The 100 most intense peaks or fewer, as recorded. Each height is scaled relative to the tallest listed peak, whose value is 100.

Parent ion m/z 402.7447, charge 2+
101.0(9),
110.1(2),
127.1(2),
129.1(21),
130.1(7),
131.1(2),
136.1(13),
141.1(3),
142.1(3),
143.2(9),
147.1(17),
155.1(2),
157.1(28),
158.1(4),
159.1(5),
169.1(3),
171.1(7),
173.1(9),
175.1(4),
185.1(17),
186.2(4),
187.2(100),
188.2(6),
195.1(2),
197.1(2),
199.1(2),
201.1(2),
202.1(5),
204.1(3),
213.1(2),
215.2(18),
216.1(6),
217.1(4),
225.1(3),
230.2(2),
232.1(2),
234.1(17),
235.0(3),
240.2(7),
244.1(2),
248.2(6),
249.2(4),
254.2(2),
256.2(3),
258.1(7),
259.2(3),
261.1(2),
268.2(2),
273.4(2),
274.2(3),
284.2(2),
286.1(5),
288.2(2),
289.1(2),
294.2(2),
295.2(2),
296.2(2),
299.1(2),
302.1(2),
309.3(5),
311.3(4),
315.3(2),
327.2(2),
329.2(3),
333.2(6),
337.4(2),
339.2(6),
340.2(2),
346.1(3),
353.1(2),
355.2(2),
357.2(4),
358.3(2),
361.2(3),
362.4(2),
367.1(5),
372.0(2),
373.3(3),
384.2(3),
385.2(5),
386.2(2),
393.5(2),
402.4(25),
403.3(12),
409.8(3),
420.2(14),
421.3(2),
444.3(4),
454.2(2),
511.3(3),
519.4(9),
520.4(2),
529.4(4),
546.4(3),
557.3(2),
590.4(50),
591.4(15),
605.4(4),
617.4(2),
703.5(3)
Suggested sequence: TLAVSVSK
Probability: 99%
Precursor error: -0.5 ppm; From protein: Uncharacterized protein (Ccel_3465, B8I290); Observed mass: 803.475 Da
Fragment ions: 187.2 -> a(2) | 590.4 -> y(6) | 129.1 -> y(1)-18 | 215.2 -> b(2) | 147.1 -> y(1) | 234.1 -> y(2) | 591.4 -> y(6) isotope | 420.2 -> y(4) | 519.4 -> y(5) | 258.1 -> a(3) | 333.2 -> y(3) | 385.2 -> b(4) | 286.1 -> b(3) | 703.5 -> y(7) | 197.1 -> b(2)-18 | 454.2 -> b(5)-18 | 520.4 -> y(5) isotope | 421.3 -> y(4) isotope | 268.2 -> b(3)-18

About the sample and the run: Sample conditions: organism: Ruminiclostridium cellulolyticum + Desulfovibrio vulgaris + Methanospirillum hungatei + Methanosaeta concilii; strain: H10 + Hildenborough + JF-1 + GP6; material: cells (quad-culture cell pellet); medium: modified VM medium with 10 g/L cellulose. Protease: trypsin. MS instrument: LTQ Orbitrap Elite | fragmentation: HCD. Fragment tolerance: 0.5 m/z.